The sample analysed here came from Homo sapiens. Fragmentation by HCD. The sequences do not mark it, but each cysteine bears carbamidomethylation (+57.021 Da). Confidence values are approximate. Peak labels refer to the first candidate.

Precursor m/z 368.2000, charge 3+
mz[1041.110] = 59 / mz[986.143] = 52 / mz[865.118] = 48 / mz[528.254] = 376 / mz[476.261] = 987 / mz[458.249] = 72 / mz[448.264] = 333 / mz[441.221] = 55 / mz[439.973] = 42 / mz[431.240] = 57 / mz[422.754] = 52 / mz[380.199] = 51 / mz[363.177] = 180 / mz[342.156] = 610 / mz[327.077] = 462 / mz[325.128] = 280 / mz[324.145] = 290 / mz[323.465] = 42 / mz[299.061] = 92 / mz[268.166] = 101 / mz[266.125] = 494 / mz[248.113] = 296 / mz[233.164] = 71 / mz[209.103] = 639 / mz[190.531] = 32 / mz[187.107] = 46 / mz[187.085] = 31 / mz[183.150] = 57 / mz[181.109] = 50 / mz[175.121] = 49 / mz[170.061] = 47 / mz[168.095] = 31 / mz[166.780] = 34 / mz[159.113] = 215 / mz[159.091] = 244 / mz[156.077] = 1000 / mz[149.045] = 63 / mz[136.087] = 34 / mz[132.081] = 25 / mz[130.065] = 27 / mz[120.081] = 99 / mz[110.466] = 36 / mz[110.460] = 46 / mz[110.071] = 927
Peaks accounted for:
- 110.071: imm(H)
- 156.077: y1
- 159.091: imm(W)
- 159.113: internal VS-CO
- 181.109: a2
- 187.107: internal VS
- 209.103: b2
- 248.113: b3-H2O
- 266.125: b3
- 268.166: internal GPI
- 324.145: y2-H2O
- 342.156: y2
- 363.177: b4
- 441.221: y3
- 448.264: a5
- 458.249: b5-H2O
- 476.261: b5
- 528.254: y4
Best hit: HAGPIVSVWH
ID confidence: strong, 90%
Elemental formula: C52H75N15O12; Precursor mass error: +5.6 ppm; Cleavages seen: 8 of 9; Precursor neutral mass: 1101.578 Da; Residues the ladder does not order: H1-A2